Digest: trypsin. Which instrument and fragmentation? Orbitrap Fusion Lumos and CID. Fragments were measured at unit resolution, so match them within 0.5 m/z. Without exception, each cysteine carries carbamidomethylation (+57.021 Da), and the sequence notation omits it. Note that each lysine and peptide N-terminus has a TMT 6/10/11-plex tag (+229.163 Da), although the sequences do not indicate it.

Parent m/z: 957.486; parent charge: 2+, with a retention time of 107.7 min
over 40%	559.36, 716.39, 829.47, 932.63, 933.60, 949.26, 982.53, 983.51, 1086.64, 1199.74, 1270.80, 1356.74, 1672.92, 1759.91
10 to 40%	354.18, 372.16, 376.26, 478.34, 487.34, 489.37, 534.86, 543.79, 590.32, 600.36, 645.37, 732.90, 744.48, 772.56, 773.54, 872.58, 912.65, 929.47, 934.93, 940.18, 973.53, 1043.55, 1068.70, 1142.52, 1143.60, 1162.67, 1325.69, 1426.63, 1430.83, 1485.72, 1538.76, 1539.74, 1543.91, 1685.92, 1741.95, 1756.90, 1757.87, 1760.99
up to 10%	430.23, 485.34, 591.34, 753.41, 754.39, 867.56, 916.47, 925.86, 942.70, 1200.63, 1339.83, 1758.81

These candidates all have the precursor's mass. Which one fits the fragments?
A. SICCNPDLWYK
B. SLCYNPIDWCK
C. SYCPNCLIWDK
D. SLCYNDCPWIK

SLCYNDCPWIK, candidate D. Matched ions (b and y): 4 for A, 6 for B, 2 for C and 11 for D.

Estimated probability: 99%
Assigned peaks:
mz,ion
376.26,y1
430.23,b2
489.37,y2
590.32,b3
591.34,b3 13C
753.41,b4
772.56,y4
773.54,y4 13C
867.56,b5
932.63,y5
982.53,b6
1142.52,b7
1538.76,b10